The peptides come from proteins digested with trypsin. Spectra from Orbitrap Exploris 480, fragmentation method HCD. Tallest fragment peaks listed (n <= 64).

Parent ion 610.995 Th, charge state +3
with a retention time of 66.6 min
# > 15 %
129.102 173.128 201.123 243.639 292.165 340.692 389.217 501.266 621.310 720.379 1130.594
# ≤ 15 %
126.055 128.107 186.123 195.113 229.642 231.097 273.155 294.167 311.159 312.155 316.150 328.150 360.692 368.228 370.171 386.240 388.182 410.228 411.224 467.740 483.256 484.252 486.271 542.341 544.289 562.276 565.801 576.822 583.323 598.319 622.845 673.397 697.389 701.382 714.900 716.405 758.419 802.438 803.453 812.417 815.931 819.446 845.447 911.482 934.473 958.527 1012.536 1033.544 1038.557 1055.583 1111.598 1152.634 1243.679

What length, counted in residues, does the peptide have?
The peptide has 17 residues.

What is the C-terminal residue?
Aspartate, i.e. D.

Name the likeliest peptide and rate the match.
TVDSGKLPVDVVHRPPD (confidence 99%)

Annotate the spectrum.
173.13  a2
186.12  internal GK
195.11  internal PP
201.12  b2
231.10  y2
273.16  internal SGK
294.17  internal HR
311.16  y5++
312.16  internal PVD
316.15  b3
328.15  y3
360.69  y6++
386.24  internal SGKL
388.18  internal DSGK
410.23  y7++
411.22  internal PVDV
467.74  y8++
484.25  y4
544.29  y15+++
565.80  y10++
621.31  y5
701.38  b7
714.90  y13++
720.38  y6
758.42  y14++
815.93  y15++
819.45  y7
934.47  y8
1012.54  b10
1033.54  y9
1111.60  b11
1130.59  y10
1243.68  y11